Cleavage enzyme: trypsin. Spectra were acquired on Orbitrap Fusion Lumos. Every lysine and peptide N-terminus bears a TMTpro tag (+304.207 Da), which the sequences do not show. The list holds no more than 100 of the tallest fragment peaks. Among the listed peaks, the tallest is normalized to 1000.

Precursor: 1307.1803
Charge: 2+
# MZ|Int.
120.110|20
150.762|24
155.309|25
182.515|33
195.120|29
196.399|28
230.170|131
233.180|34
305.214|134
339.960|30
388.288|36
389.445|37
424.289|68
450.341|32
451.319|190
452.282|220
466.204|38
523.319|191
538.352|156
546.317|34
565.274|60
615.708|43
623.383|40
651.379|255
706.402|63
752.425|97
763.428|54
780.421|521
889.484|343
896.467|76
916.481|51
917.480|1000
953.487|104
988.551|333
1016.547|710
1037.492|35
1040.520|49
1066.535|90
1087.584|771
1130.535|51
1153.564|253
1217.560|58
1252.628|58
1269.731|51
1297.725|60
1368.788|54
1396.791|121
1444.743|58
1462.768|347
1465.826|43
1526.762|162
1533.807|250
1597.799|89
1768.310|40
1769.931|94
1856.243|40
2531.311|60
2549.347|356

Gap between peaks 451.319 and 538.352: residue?
For a gap of 87.033, the match is serine (S), with residue mass 87.032.

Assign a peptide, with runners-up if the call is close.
{"FAQEHVAPLVSSM[+15.9949]DENSK": "99%"}

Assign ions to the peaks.
451.319  y1
538.352  y2
896.467  y5
1130.535  y7
1217.560  y8
1526.762  y11
1597.799  y12
452.282  b1
523.319  b2
651.379  b3
780.421  b4
917.480  b5
1016.547  b6
1087.584  b7
1297.725  b9
1396.791  b10
763.428  y4-H2O
1066.535  y7-CH4SO
1153.564  y8-CH4SO
1252.628  y9-CH4SO
1462.768  y11-CH4SO
1533.807  y12-CH4SO
1769.931  y14-CH4SO
424.289  a1
623.383  a3
752.425  a4
889.484  a5
988.551  a6
1269.731  a9
1368.788  a10
466.204  int(AQEH)
305.214  cleaved tag

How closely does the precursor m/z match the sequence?
m/z (calc) = 1307.1774; error = +2.3 ppm.